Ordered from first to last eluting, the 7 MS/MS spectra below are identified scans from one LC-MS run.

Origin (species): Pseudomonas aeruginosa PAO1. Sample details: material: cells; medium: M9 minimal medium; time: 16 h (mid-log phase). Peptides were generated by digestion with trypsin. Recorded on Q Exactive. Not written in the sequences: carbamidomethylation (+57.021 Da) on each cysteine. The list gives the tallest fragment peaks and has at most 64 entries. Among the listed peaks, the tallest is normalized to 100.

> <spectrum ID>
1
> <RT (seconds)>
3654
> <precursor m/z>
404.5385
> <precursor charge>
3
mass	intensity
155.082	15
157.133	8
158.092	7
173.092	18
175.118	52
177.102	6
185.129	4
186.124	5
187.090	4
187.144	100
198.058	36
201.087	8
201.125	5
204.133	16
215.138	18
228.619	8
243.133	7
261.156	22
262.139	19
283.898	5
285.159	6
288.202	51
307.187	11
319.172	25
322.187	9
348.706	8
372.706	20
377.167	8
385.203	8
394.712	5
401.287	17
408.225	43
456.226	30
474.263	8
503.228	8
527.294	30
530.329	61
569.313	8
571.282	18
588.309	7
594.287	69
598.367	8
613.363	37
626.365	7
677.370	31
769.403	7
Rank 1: EALEAELHSGR
Confidence: 99%
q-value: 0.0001; Protein: RNA polymerase-associated protein RapA (rapA, Q9HYT6); Species: Pseudomonas aeruginosa; Residues the ladder does not order: E1-A2, L3-E4, A5-E6, S9-G10
Annotation: 175.118 -> y1; 319.172 -> y3; 456.226 -> y4; 228.619 -> y4 2+; 569.313 -> y5; 285.159 -> y5 2+; 769.403 -> y7; 385.203 -> y7 2+; 201.087 -> b2; 158.092 -> y1-NH3; 173.092 -> a2
Likely also present: VRVDGVNGELR, 3+, precursor 405.23. Ions: 288.202 -> y2; 474.263 -> y4; 527.294 -> b5; 588.309 -> y5; 626.365 -> b6

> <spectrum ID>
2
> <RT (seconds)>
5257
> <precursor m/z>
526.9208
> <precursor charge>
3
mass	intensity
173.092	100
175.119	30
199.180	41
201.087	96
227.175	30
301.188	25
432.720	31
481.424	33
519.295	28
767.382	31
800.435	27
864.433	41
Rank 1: AELSENAPTM[Oxidation]LQMK
Confidence: 85%
Lower-ranked matches: other (confidence 15%)
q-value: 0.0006; Protein: Polyribonucleotide nucleotidyltransferase (pnp, Q9HV59); Species: Pseudomonas aeruginosa; Residues the ladder does not order: A1-E2, L3-A7, T9-M10, L11-K14
Annotation: 519.295 -> y4; 767.382 -> y6; 864.433 -> y7; 432.720 -> y7 2+; 201.087 -> b2; 800.435 -> y7-CH4SO; 173.092 -> a2

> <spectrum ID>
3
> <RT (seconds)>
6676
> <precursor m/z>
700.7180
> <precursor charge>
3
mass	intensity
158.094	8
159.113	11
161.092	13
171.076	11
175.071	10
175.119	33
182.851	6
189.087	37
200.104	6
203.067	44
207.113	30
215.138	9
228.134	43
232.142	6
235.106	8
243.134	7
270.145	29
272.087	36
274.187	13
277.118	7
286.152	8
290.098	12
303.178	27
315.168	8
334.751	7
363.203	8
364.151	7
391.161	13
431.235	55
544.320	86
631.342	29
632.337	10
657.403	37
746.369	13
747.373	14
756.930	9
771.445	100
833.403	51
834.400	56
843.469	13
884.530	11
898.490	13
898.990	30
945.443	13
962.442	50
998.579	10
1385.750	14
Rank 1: TSVQATKASVENLNLLQAGR
Confidence: 99%
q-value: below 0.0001; Protein: C4-dicarboxylate ABC transporter (PA5545, Q9HT29); Species: Pseudomonas aeruginosa; Residues the ladder does not order: T1-S2, V3-T6, K7-E11
Annotation: 175.119 -> y1; 232.142 -> y2; 303.178 -> y3; 431.235 -> y4; 544.320 -> y5; 657.403 -> y6; 771.445 -> y7; 884.530 -> y8; 998.579 -> y9; 756.930 -> y14 2+; 189.087 -> b2; 158.094 -> y1-NH3; 286.152 -> y3-NH3; 898.490 -> y17-NH3 2+; 171.076 -> b2-H2O; 270.145 -> b3-H2O; 161.092 -> a2; 200.104 -> internal-QA; 228.134 -> internal-VQ; 315.168 -> internal-SVQ
Likely also present: SDSFESDLDEVR, 2+, precursor 699.80. Ions: 203.067 -> b2; 274.187 -> y2; 290.098 -> b3; 631.342 -> y5; 746.369 -> y6; 833.403 -> y7; 962.442 -> y8

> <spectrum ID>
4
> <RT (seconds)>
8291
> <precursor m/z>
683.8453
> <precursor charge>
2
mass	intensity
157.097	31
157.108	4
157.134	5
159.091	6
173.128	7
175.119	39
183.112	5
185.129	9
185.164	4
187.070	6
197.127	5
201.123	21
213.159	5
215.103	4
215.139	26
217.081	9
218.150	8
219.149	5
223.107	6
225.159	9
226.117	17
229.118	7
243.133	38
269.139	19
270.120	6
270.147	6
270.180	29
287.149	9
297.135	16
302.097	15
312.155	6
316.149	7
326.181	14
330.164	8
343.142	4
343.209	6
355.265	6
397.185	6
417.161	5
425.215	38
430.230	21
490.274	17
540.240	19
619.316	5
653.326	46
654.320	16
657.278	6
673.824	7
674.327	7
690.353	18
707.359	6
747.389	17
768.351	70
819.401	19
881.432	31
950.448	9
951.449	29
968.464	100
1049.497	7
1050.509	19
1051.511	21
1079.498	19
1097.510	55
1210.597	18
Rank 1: GVLESIDIDSYR
Confidence: 99%
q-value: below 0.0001; Protein: Helicase ATP-binding domain-containing protein (PA2732, Q9I0B0); Species: Pseudomonas aeruginosa; Residues the ladder does not order: G1-V2, S10-Y11
Annotation: 175.119 -> y1; 425.215 -> y3; 540.240 -> y4; 653.326 -> y5; 768.351 -> y6; 881.432 -> y7; 968.464 -> y8; 1097.510 -> y9; 1210.597 -> y10; 157.097 -> b2; 270.180 -> b3; 157.108 -> y1-H2O; 950.448 -> y8-H2O; 951.449 -> y8-NH3; 1079.498 -> y9-H2O; 173.128 -> internal-SI-CO; 183.112 -> internal-SI-H2O; 185.164 -> internal-VL-CO; 201.123 -> internal-SI; 213.159 -> internal-VL; 215.139 -> internal-LE-CO; 217.081 -> internal-ES; 229.118 -> internal-ID; 243.133 -> internal-LE; 312.155 -> internal-LES-H2O; 316.149 -> internal-SID; 330.164 -> internal-LES
Likely also present: QWVMEAEFPAR, 2+, precursor 682.32. Ions: 343.209 -> y3; 490.274 -> y4; 619.316 -> y5; 690.353 -> y6; 819.401 -> y7

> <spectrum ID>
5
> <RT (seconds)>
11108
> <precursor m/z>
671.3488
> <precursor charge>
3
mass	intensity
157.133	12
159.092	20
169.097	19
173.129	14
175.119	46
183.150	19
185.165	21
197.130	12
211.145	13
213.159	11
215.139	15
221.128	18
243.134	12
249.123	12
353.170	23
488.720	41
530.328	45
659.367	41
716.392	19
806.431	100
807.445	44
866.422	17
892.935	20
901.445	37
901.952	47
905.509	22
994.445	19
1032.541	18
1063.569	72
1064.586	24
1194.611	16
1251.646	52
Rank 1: LPALDNHGMGTVFEELIR
Confidence: 99%
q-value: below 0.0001; Protein: site-specific DNA-methyltransferase (adenine-specific) (PA2735, Q9I0A7); Species: Pseudomonas aeruginosa; Residues the ladder does not order: L1-P2, A3-H7, G10-T11, E15-I17
Annotation: 175.119 -> y1; 530.328 -> y4; 659.367 -> y5; 806.431 -> y6; 905.509 -> y7; 1063.569 -> y9; 1194.611 -> y10; 1251.646 -> y11; 901.445 -> y16 2+; 211.145 -> b2; 892.935 -> y16-NH3 2+; 183.150 -> a2; 169.097 -> internal-PA; 215.139 -> internal-EL-CO; 243.134 -> internal-EL; 901.952 -> y16 2+ 13C

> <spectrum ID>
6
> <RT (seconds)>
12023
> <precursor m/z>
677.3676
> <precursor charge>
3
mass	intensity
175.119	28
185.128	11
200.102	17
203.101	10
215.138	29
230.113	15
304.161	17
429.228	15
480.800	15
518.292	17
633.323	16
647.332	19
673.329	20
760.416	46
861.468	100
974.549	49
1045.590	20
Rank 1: TQAGPFALAQAITLETLER
Confidence: 99%
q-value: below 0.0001; Protein: tRNA pseudouridine synthase B (truB, P72154); Species: Pseudomonas aeruginosa; Residues the ladder does not order: T1-Q2, A3-A7, L8-Q10, T16-L17
Annotation: 175.119 -> y1; 304.161 -> y2; 518.292 -> y4; 647.332 -> y5; 760.416 -> y6; 861.468 -> y7; 974.549 -> y8; 1045.590 -> y9; 230.113 -> b2; 673.329 -> b7; 185.128 -> internal-AL; 200.102 -> internal-QA; 215.138 -> internal-IT

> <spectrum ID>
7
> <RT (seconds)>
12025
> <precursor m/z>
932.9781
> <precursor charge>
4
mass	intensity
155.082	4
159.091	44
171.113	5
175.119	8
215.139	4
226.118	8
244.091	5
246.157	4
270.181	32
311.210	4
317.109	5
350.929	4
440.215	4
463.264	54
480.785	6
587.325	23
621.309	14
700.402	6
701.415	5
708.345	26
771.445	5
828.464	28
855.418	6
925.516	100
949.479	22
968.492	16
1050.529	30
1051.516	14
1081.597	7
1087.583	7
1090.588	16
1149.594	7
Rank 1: LEGAGQGIELISNDLLVDIHEQSEGWPGAINQVAR
Confidence: 90%
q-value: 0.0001; Protein: SPOR domain-containing protein (PA5037, Q9HUD4); Species: Pseudomonas aeruginosa; Residues the ladder does not order: L1-E9, S12-W26, N31-V33
Annotation: 175.119 -> y1; 246.157 -> y2; 587.325 -> y5; 700.402 -> y6; 771.445 -> y7; 828.464 -> y8; 925.516 -> y9; 463.264 -> y9 2+; 855.418 -> b9; 968.492 -> b10; 1081.597 -> b11; 215.139 -> a2; 155.082 -> internal-PG; 171.113 -> internal-GI; 226.118 -> internal-PGA; 317.109 -> internal-SND; 159.091 -> W immonium